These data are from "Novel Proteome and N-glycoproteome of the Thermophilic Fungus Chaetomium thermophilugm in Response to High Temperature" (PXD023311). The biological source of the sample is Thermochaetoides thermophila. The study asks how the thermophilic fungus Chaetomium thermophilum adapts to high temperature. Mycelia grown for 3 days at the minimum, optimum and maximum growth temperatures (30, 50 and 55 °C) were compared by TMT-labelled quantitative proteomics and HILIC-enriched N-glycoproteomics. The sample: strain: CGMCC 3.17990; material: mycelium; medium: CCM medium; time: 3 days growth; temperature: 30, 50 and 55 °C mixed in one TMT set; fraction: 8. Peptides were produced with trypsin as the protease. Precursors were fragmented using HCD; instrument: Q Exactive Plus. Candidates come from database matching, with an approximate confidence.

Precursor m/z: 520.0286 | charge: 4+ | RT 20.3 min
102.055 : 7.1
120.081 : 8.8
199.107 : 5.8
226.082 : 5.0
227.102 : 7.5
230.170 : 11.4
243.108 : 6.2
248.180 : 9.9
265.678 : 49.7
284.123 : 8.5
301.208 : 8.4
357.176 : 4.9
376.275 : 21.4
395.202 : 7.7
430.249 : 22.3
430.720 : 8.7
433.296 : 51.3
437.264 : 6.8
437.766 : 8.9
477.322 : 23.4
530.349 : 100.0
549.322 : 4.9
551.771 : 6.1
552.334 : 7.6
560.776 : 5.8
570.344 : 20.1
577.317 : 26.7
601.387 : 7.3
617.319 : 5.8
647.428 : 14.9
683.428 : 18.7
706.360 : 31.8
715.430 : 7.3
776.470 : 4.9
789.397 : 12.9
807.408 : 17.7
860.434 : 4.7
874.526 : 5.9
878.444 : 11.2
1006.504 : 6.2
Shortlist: {"(+229.16)-AEFETAQNLENAPGK(+229.16)": "99%"}
Modifications: a TMT 6/10/11-plex tag on the N-terminus and a TMT 6/10/11-plex tag on K15
Chemical formula: C85[13C]8H147N21[15N]2O30
Monoisotopic mass: 2076.0893 Da
Precursor error: -1.9 ppm
Intensity explained: 70%
Backbone bonds with an ion: 12 of 14
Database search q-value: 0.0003
Protein: Uncharacterized protein (CTHT_0071830, G0SFR4)
Residues: 43-57
Observed mass: 2076.085 Da
Order not shown by the fragments: N8-E10
Annotation:
102.055 : 7.1 <imm E>
120.081 : 8.8 <imm F>
199.107 : 5.8 <n/a>
226.082 : 5.0 <n/a>
227.102 : 7.5 <n/a>
230.170 : 11.4 <intact tag>
243.108 : 6.2 <internal QN>
248.180 : 9.9 <n/a>
265.678 : 49.7 <y3²⁺>
284.123 : 8.5 <n/a>
301.208 : 8.4 <b1>
357.176 : 4.9 <internal NLE>
376.275 : 21.4 <y1>
395.202 : 7.7 <n/a>
430.249 : 22.3 <b2>
430.720 : 8.7 <n/a>
433.296 : 51.3 <y2>
437.264 : 6.8 <n/a>
437.766 : 8.9 <n/a>
477.322 : 23.4 <n/a>
530.349 : 100.0 <y3>
549.322 : 4.9 <a3>
551.771 : 6.1 <n/a>
552.334 : 7.6 <n/a>
560.776 : 5.8 <n/a>
570.344 : 20.1 <n/a>
577.317 : 26.7 <b3>
601.387 : 7.3 <y4>
617.319 : 5.8 <n/a>
647.428 : 14.9 <n/a>
683.428 : 18.7 <n/a>
706.360 : 31.8 <b4>
715.430 : 7.3 <y5>
776.470 : 4.9 <n/a>
789.397 : 12.9 <b5-H2O>
807.408 : 17.7 <b5>
860.434 : 4.7 <b6-H2O>
874.526 : 5.9 <n/a>
878.444 : 11.2 <b6>
1006.504 : 6.2 <b7>
Likely interfering peptide: (+229.16)-APATLPEGITK(+229.16) (3+, m/z 519.32): 477.322 y2, 570.344 b4, 647.428 y4, 683.428 b5, 776.470 y5